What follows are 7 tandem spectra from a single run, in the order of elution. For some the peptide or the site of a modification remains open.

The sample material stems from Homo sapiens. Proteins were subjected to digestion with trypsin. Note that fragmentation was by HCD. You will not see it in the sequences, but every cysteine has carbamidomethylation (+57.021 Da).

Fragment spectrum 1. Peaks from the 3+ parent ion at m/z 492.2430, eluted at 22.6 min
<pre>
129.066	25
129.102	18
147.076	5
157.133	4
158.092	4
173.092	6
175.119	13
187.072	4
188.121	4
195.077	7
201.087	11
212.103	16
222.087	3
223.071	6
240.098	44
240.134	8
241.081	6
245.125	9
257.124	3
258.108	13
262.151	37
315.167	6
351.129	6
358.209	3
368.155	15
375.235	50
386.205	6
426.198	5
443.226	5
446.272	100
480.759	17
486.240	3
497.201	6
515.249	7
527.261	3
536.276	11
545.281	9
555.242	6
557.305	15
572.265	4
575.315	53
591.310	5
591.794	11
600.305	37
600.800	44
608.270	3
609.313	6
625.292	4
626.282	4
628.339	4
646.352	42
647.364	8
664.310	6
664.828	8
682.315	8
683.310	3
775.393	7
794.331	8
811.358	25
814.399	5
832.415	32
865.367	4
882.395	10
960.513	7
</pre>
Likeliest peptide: QQ[Deamidated]QEKGEAEALSR, probability 0.65 / Q[Deamidated]QQEKGEAEALSR, probability 0.35
Too few site-determining ions to place the modification firmly.
Fragment annotation, taking the likeliest candidate: 175.119 -> y1+ +R; 262.151 -> y2+ +S; 375.235 -> y3+ +L; 188.121 -> y3++; 446.272 -> y4+ +A; 575.315 -> y5+ +E; 646.352 -> y6+ +A; 775.393 -> y7+ +E; 832.415 -> y8+ +G; 960.513 -> y9+ +K; 480.759 -> y9++; 545.281 -> y10++ +E; 609.313 -> y11++ +Q; 258.108 -> b2+ +QQ[Deamidated]; 158.092 -> y1-NH3+; 245.125 -> y2-NH3+; 358.209 -> y3-NH3+; 557.305 -> y5-H2O+; 628.339 -> y6-H2O+; 315.167 -> y6-NH3++; 814.399 -> y8-H2O+; 536.276 -> y10-H2O++; 600.305 -> y11-H2O++; 600.800 -> y11-NH3++; 664.828 -> y12-H2O++; 240.098 -> b2-H2O+; 241.081 -> b2-NH3+; 368.155 -> b3-H2O+; 497.201 -> b4-H2O+; 625.292 -> b5-H2O+; 626.282 -> b5-NH3+; 682.315 -> b6-H2O+; 811.358 -> b7-H2O+; 882.395 -> b8-H2O+; 486.240 -> parent-H2O+++; 173.092 -> int EA-CO; 187.072 -> int GE; 201.087 -> int EA; 386.205 -> int QEK; 443.226 -> int QEKG; 515.249 -> int Q[Deamidated]QEK

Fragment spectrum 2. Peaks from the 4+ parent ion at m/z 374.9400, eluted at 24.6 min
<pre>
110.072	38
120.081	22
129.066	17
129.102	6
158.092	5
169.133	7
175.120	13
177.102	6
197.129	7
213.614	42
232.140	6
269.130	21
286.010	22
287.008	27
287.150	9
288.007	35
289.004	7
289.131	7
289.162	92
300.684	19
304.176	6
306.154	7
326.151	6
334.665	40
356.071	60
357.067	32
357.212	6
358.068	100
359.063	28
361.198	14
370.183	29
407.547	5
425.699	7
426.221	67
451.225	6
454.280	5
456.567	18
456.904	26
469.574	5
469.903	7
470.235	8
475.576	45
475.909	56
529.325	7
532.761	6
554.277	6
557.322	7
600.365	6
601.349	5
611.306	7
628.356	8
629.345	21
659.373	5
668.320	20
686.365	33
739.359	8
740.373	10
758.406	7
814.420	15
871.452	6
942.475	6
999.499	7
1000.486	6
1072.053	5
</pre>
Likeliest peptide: AGFRPVEAGGQHGGR selected as M+1, probability 0.85
Molecular formula: C63H98N24O19
Matched intensity: 56%
Fragment annotation: 175.120 -> y1+ +R; 232.140 -> y2+ +G; 289.162 -> y3+ +G; 426.221 -> y4+ +H; 213.614 -> y4++; 554.277 -> y5+ +Q; 611.306 -> y6+ +G; 306.154 -> y6++; 668.320 -> y7+ +G; 334.665 -> y7++; 739.359 -> y8+ +A; 370.183 -> y8++; 532.761 -> y11++ +PVE; 407.547 -> y12+++ +R; 456.567 -> y13+++ +F; 475.576 -> y14+++ +G; 129.066 -> b2+ +AG; 628.356 -> b6+; 942.475 -> b10+; 158.092 -> y1-NH3+; 269.130 -> y5-NH3++; 326.151 -> y7-NH3++; 425.699 -> y9-H2O++; 740.373 -> b7-NH3+; 600.365 -> a6+; 169.133 -> int PV-CO; 197.129 -> int PV; 304.176 -> int FR; 361.198 -> int GFR; 110.072 -> Imm-H; 120.081 -> Imm-F; 456.904 -> y13+++ 13C; 475.909 -> y14+++ 13C

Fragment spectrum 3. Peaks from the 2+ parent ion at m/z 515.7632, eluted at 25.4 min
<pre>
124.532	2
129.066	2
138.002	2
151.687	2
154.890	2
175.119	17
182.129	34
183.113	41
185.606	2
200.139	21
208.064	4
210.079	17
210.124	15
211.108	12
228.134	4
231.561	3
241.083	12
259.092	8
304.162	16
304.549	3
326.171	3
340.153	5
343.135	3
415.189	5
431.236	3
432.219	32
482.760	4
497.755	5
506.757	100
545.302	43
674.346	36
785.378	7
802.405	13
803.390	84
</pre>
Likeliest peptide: QVEELQQ[Deamidated]R, probability 0.98
Molecular formula: C42H71N13O17
Matched intensity: 74%
Fragment annotation: 175.119 -> y1+ +R; 304.162 -> y2+ +Q[Deamidated]; 432.219 -> y3+ +Q; 545.302 -> y4+ +L; 674.346 -> y5+ +E; 803.390 -> y6+ +E; 228.134 -> b2+ +QV; 415.189 -> y3-NH3+; 785.378 -> y6-H2O+; 210.124 -> b2-H2O+; 211.108 -> b2-NH3+; 340.153 -> b3-NH3+; 200.139 -> a2+; 506.757 -> parent-H2O++; 241.083 -> int EE-H2O; 259.092 -> int EE

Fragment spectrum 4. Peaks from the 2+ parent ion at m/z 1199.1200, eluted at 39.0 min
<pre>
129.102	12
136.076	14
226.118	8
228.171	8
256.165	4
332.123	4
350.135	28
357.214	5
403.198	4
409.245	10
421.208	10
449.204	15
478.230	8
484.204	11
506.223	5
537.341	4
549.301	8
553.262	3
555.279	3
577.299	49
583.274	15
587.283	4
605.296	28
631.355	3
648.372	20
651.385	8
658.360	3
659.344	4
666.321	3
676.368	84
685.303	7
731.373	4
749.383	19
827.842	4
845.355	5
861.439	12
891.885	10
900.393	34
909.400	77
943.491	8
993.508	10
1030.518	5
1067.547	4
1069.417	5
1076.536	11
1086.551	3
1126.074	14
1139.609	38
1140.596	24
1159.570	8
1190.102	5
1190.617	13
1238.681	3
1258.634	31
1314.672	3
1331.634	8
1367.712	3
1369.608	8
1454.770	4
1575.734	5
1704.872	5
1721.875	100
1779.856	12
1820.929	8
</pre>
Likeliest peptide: VKEGYVPQEEVPVYENKYVK, probability 0.99
Molecular formula: C111H169N25O34
Matched intensity: 65%
Fragment annotation: 409.245 -> y3+ +YVK; 537.341 -> y4+ +K; 651.385 -> y5+ +N; 943.491 -> y7+ +YE; 1139.609 -> y9+ +PV; 1238.681 -> y10+ +V; 1367.712 -> y11+ +E; 1721.875 -> y14+ +PQE; 861.439 -> y14++; 1820.929 -> y15+ +V; 228.171 -> b2+ +VK; 357.214 -> b3+ +E; 577.299 -> b5+ +GY; 676.368 -> b6+ +V; 1030.518 -> b9+ +PQE; 1159.570 -> b10+ +E; 1258.634 -> b11+ +V; 1076.536 -> b18++; 1126.074 -> b19++ +V; 129.102 -> y1-H2O+; 658.360 -> b6-H2O+; 659.344 -> b6-NH3+; 549.301 -> a5+; 648.372 -> a6+; 1190.617 -> parent-NH3++; 226.118 -> int PQ; 332.123 -> int EGY-H2O; 350.135 -> int EGY; 449.204 -> int EGYV; 478.230 -> int KEGY; 484.204 -> int PQEE; 506.223 -> int VYEN; 583.274 -> int PQEEV; 731.373 -> int PVYENK; 136.076 -> Imm-Y

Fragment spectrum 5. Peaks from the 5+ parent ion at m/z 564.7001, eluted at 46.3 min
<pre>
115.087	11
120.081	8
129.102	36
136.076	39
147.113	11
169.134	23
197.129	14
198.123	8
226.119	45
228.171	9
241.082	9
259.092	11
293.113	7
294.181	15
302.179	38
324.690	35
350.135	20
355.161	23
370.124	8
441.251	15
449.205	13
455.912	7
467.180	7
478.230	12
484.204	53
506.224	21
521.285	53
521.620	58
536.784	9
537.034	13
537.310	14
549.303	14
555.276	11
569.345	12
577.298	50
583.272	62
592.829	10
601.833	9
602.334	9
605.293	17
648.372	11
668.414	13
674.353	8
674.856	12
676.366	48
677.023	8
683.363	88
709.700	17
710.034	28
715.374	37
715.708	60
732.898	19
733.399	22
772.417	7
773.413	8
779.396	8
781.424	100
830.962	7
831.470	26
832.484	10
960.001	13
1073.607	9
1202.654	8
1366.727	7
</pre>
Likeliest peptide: VKEGYVPQEEVPVYENKYVKFFK, probability 0.99
Molecular formula: C135H199N29O37
Matched intensity: 84%
Fragment annotation: 147.113 -> y1+ +K; 294.181 -> y2+ +F; 441.251 -> y3+ +F; 569.345 -> y4+ +K; 668.414 -> y5+ +V; 831.470 -> y6+ +Y; 1073.607 -> y8+ +NK; 537.310 -> y8++; 1202.654 -> y9+ +E; 601.833 -> y9++; 683.363 -> y10++ +Y; 455.912 -> y10+++; 732.898 -> y11++ +V; 781.424 -> y12++ +P; 521.285 -> y12+++; 830.962 -> y13++ +V; 960.001 -> y15++ +EE; 715.374 -> y17+++ +PQ; 228.171 -> b2+ +VK; 577.298 -> b5+ +EGY; 676.366 -> b6+ +V; 773.413 -> b7+ +P; 129.102 -> y1-H2O+; 592.829 -> y9-H2O++; 674.353 -> y10-H2O++; 674.856 -> y10-NH3++; 772.417 -> y12-H2O++; 549.303 -> a5+; 648.372 -> a6+; 169.134 -> int VP-CO; 197.129 -> int VP; 198.123 -> int PQ-CO; 226.119 -> int PQ; 241.082 -> int EE-H2O; 259.092 -> int EE; 293.113 -> int YE; 350.135 -> int EGY; 355.161 -> int PQE; 449.205 -> int EGYV; 478.230 -> int KEGY; 484.204 -> int PQEE; 506.224 -> int VYEN; 583.272 -> int PQEEV; 120.081 -> Imm-F; 136.076 -> Imm-Y; 521.620 -> y12+++ 13C; 602.334 -> y9++ 13C; 715.708 -> y17+++ 13C; 733.399 -> y11++ 13C

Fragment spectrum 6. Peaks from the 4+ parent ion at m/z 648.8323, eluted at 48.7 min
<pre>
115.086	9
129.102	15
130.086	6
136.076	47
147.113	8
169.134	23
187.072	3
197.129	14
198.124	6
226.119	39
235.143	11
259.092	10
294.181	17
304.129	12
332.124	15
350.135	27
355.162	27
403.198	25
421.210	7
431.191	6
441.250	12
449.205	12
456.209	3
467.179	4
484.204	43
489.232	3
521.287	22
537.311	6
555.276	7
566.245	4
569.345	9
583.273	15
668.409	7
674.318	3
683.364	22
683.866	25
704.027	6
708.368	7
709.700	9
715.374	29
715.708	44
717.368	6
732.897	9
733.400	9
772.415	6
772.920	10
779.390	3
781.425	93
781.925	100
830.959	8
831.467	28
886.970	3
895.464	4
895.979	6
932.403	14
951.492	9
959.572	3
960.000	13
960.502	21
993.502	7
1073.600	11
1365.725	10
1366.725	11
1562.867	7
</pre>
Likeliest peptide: EGYVPQEEVPVYENKYVKFFK, probability 0.99
Molecular formula: C124H178N26O35
Matched intensity: 83%
Fragment annotation: 147.113 -> y1+ +K; 294.181 -> y2+ +F; 441.250 -> y3+ +F; 569.345 -> y4+ +K; 668.409 -> y5+ +V; 959.572 -> y7+ +KY; 537.311 -> y8++ +N; 1365.725 -> y10+ +YE; 683.364 -> y10++; 732.897 -> y11++ +V; 781.425 -> y12++ +P; 521.287 -> y12+++; 830.959 -> y13++ +V; 960.000 -> y15++ +EE; 715.374 -> y17+++ +PQ; 187.072 -> b2+ +EG; 350.135 -> b3+ +Y; 449.205 -> b4+ +V; 674.318 -> b6+ +PQ; 932.403 -> b8+ +EE; 129.102 -> y1-H2O+; 130.086 -> y1-NH3+; 772.415 -> y12-H2O++; 886.970 -> y14-NH3++; 951.492 -> y15-NH3++; 332.124 -> b3-H2O+; 431.191 -> b4-H2O+; 421.210 -> a4+; 169.134 -> int VP-CO; 197.129 -> int VP; 198.124 -> int PQ-CO; 226.119 -> int PQ; 259.092 -> int EE; 355.162 -> int PQE; 484.204 -> int PQEE; 489.232 -> int PVYE; 583.273 -> int PQEEV; 136.076 -> Imm-Y; 683.866 -> y10++ 13C; 715.708 -> y17+++ 13C; 733.400 -> y11++ 13C; 772.920 -> y12-H2O++ 13C; 781.925 -> y12++ 13C; 960.502 -> y15++ 13C; 1366.725 -> y10+ 13C

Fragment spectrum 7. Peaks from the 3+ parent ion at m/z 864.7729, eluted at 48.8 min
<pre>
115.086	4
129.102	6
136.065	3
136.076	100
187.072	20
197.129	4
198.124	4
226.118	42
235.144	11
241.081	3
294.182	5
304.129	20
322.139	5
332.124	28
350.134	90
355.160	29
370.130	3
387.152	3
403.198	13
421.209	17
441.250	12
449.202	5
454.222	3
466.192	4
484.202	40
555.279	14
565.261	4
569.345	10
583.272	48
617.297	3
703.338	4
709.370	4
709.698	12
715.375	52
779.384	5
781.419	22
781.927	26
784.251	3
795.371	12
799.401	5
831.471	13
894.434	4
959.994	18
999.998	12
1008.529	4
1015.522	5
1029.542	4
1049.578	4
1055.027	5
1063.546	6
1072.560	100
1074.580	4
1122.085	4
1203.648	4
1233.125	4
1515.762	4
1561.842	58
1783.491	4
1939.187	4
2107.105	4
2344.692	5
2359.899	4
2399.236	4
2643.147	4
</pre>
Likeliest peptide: EGYVPQEEVPVYENKYVKFFK, probability 0.90
Molecular formula: C124H178N26O35
Matched intensity: 73%
Fragment annotation: 294.182 -> y2+ +FK; 441.250 -> y3+ +F; 569.345 -> y4+ +K; 831.471 -> y6+ +YV; 1561.842 -> y12+; 781.419 -> y12++; 959.994 -> y15++ +EEV; 1072.560 -> y17++ +PQ; 1122.085 -> y18++ +V; 187.072 -> b2+ +EG; 350.134 -> b3+ +Y; 449.202 -> b4+ +V; 129.102 -> y1-H2O+; 1015.522 -> y16-NH3++; 1063.546 -> y17-H2O++; 332.124 -> b3-H2O+; 322.139 -> a3+; 421.209 -> a4+; 197.129 -> int VP; 198.124 -> int PQ-CO; 226.118 -> int PQ; 355.160 -> int PQE; 387.152 -> int QEE; 484.202 -> int PQEE; 583.272 -> int PQEEV; 136.076 -> Imm-Y; 781.927 -> y12++ 13C